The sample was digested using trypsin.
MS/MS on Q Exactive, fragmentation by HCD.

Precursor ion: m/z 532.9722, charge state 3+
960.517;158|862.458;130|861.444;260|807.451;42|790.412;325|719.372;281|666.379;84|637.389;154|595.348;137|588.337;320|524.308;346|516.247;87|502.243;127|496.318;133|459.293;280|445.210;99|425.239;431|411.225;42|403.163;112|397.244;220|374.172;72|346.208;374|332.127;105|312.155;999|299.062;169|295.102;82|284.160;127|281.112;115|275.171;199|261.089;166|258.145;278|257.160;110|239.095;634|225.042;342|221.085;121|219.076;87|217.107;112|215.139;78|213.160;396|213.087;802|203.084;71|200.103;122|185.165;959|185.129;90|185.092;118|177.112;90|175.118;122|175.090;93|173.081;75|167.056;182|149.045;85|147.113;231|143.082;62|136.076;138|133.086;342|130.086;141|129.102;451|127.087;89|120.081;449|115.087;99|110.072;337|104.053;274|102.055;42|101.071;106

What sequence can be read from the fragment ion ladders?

The precursor m/z of 532.9722 at charge 3+ translates to a neutral mass of 1595.895 Da.

Reading from the C-terminal end, the y series starts at water plus a proton (19.018):
y1 147.113: +128.095 = K
y2 275.171: +128.058 = Q
y3 346.208: +71.037 = A
y4 459.293: +113.085 = L/I
y5 588.337: +129.044 = E
y6 719.372: +131.035 = M
y7 790.412: +71.040 = A
y8 861.444: +71.032 = A
y9 960.517: +99.073 = V
Beyond the last y ion, up to the whole peptide (MH+): 636.39 = an unread stretch

b ladder from the N-terminus, baseline proton = 1.007:
b2 213.160: +212.153 = a mass that would fit L/I + V
b4 425.239: +212.079 = a mass that would fit D + P
b5 524.308: +99.069 = V
b6 637.389: +113.081 = L/I

Combined: {212.153}{212.079}VLVAAMELAQK. These steps give only the mass of each gap. L stands for leucine or isoleucine, which have the same mass.

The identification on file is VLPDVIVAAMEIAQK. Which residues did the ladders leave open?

212.153 Da is VL, whose residues add up to 212.152.
212.079 Da is PD, whose residues add up to 212.080.
Whole peptide: calculated 1595.896 Da, measured 1595.895.

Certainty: very high, 99%
Peak identities:
101.07,imm. Q
102.06,imm. E
104.05,imm. M
129.10,y1-H2O
130.09,y1-NH3
147.11,y1
185.17,a2
213.16,b2
257.16,y2-H2O
258.15,y2-NH3
275.17,y2
312.16,internal-PDV
332.13,internal-AME
346.21,y3
374.17,internal-MEI
397.24,a4
403.16,internal-AAME
425.24,b4
445.21,internal-AMEI
459.29,y4
524.31,b5
588.34,y5
595.35,internal-PDVIVA
637.39,b6
719.37,y6
790.41,y7
861.44,y8
960.52,y9